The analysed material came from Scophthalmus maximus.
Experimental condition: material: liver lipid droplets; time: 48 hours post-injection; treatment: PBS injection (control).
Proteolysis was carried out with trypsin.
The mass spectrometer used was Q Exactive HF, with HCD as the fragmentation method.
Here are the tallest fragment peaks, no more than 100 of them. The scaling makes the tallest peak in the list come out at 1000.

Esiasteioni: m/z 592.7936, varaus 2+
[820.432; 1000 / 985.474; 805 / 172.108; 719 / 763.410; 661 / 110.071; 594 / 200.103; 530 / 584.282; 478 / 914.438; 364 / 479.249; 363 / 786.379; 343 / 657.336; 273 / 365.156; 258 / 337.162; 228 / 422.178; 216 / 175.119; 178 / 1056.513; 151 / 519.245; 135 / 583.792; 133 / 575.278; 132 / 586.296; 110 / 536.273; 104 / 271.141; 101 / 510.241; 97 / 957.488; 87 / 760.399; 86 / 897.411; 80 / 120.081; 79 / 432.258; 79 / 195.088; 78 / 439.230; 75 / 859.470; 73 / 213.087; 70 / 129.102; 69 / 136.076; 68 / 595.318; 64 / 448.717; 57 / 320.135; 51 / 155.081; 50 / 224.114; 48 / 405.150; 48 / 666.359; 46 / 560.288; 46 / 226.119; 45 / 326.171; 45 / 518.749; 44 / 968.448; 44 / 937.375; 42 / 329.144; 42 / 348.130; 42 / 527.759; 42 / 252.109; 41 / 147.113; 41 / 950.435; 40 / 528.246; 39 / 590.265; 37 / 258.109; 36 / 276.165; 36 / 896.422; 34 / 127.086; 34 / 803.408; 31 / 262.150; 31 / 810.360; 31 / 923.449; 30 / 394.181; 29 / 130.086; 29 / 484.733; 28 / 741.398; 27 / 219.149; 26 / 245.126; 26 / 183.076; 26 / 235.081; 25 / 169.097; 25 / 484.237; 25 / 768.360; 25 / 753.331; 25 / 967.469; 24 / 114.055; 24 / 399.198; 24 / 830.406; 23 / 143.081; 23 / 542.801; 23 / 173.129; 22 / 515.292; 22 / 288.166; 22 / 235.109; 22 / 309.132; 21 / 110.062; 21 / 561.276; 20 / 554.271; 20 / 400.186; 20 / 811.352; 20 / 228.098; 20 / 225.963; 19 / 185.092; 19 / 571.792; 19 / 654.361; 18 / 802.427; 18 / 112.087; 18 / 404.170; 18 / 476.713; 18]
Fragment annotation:
175.119 y1 +R
276.165 y2 +T
439.230 y3 +Y
586.296 y4 +F
657.336 y5 +A
786.379 y6 +E
914.438 y7 +Q
985.474 y8 +A
1056.513 y9 +A
200.103 b2 +(+57.02)-AA
271.141 b3 +A
399.198 b4 +Q
528.246 b5 +E
896.422 y7-H2O
897.411 y7-NH3
448.717 y7-H2O 2+
967.469 y8-H2O
968.448 y8-NH3
484.237 y8-H2O 2+
484.733 y8-NH3 2+
172.108 a2
584.282 parent-NH3 2+
143.081 int(AA)
258.109 int(QE)
329.144 int(AQE)
400.186 int(AAQE)
112.087 Imm-R-NH3
120.081 Imm-F
136.076 Imm-Y
Peptide matches: {"(+57.02)-AAAQEAFYTR": "more likely than not, 80%"}
Neutral mass: 1183.573 Da